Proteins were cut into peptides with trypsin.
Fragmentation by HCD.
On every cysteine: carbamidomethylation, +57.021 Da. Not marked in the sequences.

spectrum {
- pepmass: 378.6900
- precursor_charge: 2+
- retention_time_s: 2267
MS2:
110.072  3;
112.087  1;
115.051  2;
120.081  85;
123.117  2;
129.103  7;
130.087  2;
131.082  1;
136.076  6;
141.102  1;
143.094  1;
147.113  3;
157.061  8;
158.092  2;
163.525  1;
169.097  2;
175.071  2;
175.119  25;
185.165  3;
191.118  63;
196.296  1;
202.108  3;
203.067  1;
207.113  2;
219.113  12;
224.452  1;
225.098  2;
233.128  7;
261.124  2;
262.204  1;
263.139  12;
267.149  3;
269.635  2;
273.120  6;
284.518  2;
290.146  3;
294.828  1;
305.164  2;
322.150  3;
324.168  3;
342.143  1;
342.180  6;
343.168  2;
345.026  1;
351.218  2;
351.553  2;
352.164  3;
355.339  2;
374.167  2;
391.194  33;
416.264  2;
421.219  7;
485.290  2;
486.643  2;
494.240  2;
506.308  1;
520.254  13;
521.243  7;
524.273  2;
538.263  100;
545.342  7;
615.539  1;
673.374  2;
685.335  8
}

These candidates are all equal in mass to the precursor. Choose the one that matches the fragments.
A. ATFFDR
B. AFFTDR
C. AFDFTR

Answer: B (AFFTDR). Matches among the b and y ions: 4 for A, 8 for B and 6 for C.

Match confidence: very strong, 99%
Labelled peaks: 175.119 y1, 290.146 y2, 391.194 y3, 538.263 y4, 269.635 y4++, 685.335 y5, 343.168 y5++, 219.113 b2, 158.092 y1-NH3, 273.120 y2-NH3, 374.167 y3-NH3, 520.254 y4-H2O, 261.124 y4-NH3++, 191.118 a2, 112.087 imm. R-NH3, 120.081 imm. F